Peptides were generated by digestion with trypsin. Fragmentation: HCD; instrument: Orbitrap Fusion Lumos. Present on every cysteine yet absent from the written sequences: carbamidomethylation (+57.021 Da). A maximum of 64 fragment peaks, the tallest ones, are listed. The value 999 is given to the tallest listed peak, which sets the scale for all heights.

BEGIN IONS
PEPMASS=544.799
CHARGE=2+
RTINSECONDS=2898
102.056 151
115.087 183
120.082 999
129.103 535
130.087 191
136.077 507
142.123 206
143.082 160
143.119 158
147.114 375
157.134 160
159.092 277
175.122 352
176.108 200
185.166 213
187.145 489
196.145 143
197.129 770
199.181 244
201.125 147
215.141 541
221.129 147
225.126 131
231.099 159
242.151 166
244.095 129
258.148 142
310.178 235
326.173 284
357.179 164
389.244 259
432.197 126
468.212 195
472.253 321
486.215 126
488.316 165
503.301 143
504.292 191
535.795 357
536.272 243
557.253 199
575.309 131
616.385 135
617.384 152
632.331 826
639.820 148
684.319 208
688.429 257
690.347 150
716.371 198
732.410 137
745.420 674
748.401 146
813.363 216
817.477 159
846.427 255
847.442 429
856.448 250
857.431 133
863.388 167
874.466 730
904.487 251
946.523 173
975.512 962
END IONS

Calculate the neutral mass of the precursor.
In daltons, 1087.583, from (m/z − 1.00728) × 2.

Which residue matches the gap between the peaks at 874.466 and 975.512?
Gap 101.046: threonine (T), residue mass 101.048.

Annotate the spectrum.
147.114 y1+ | 389.244 y3+ | 575.309 y5+ | 632.331 y6+ | 745.420 y7+ | 874.466 y8+ | 975.512 y9+ | 215.141 b2+ | 129.103 y1-H2O+ | 130.087 y1-NH3+ | 258.148 y2-H2O+ | 856.448 y8-H2O+ | 857.431 y8-NH3+ | 197.129 b2-H2O+ | 326.173 b3-H2O+ | 187.145 a2+ | 535.795 parent-H2O++ | 231.099 int TE | 242.151 int IGA | 244.095 int GAN[Deamidated] | 357.179 int IGAN[Deamidated] | 102.056 E immonium

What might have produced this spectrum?
ITEIGAN[Deamidated]LEK
Assignment confidence: confident, 98%
Other possibilities: none found

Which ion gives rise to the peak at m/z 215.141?
The peak at m/z 215.141 comes from b2+, that is, the first 2 residues (IT), charge 1+.

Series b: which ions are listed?
b2.

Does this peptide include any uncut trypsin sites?
No.